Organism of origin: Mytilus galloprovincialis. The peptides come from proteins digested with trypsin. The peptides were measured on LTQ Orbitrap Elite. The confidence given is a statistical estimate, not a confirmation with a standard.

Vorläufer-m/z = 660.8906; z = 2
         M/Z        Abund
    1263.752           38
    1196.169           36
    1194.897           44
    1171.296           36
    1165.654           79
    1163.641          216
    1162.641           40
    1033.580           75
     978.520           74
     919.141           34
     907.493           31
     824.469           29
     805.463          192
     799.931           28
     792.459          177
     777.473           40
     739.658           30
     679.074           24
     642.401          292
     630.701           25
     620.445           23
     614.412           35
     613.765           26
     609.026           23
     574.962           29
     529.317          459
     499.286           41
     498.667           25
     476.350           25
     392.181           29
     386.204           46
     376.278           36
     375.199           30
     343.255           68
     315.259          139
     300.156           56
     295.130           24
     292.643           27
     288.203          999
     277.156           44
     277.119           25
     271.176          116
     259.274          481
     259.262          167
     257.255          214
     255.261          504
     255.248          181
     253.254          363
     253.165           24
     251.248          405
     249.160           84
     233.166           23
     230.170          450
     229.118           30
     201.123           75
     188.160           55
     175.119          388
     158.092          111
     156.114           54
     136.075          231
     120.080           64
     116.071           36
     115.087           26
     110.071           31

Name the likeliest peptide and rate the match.
(tmt)-IADLYIDLR (99%)

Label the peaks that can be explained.
136.075 = imm Y | 158.092 = y1-NH3 | 175.119 = y1 | 201.123 = int DL-CO | 229.118 = int DL | 230.170 = whole tag | 249.160 = int LY-CO | 271.176 = y2-NH3 | 277.156 = int LY | 288.203 = y2 | 300.156 = int ADL | 315.259 = a1 | 343.255 = b1 | 386.204 = y3-NH3 | 392.181 = int DLY | 499.286 = y4-NH3 | 529.317 = b3 | 642.401 = b4 | 777.473 = a5 | 792.459 = y6 | 805.463 = b5 | 907.493 = y7 | 978.520 = y8 | 1033.580 = b7

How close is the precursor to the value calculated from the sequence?
From the calculated m/z, 660.8899, an error of +1.1 ppm follows.

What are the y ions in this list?
y1, y2, y6, y7 and y8.